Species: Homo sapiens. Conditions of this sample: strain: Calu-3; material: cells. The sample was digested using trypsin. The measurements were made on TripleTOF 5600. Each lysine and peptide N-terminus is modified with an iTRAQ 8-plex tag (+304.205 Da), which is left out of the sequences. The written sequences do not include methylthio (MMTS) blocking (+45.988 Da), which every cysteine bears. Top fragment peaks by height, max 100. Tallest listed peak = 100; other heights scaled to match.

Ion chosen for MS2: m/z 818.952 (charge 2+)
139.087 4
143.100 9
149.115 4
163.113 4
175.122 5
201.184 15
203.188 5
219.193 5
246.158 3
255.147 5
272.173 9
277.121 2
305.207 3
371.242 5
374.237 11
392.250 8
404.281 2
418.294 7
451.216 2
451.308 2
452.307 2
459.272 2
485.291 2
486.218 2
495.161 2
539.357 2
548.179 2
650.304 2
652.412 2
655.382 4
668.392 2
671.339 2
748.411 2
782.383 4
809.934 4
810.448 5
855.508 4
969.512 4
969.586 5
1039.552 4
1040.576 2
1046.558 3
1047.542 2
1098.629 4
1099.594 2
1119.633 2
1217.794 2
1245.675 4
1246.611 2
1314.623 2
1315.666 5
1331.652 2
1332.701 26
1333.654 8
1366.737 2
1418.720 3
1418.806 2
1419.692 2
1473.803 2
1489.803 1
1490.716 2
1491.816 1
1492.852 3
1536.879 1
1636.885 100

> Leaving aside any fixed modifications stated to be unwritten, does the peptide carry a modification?
None to report.

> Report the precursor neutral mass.
Multiplying (m/z − 1.00728) by 2 gives a neutral mass of 1635.889 Da.

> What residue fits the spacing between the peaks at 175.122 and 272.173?
The residue mass of proline (P) is 97.053, which matches the gap of 97.051.

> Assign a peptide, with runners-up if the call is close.
SFENSLGINVPR (prob. 0.99)

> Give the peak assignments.
y1	175.12
y2-NH3	255.15
y2	272.17
y3	371.24
b1	392.25
y4	485.29
y6	655.38
p-H2O++	809.93
p-NH3++	810.45
y8	855.51
b7	1039.55
y11	1245.68

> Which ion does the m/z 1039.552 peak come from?
The peak at m/z 1039.552 comes from b7, that is, the first 7 residues (SFENSLG), charge 1+.